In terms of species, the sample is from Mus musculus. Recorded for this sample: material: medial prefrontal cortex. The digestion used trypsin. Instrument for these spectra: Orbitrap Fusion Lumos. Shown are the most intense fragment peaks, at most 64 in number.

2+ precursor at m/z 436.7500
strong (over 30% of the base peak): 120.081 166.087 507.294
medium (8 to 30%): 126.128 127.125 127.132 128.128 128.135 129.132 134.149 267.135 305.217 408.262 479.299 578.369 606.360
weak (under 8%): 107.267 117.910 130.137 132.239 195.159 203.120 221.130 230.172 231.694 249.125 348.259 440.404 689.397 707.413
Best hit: IQKHVTF
Match probability: 55%
Observed mass: 871.485 Da
Peak assignments:
- 507.29: b4
- 120.08: Imm-F
- 166.09: y1
- 606.36: b5
- 267.14: y2
- 578.37: a5
- 249.13: y2-H2O
- 689.40: b6-H2O
- 707.41: b6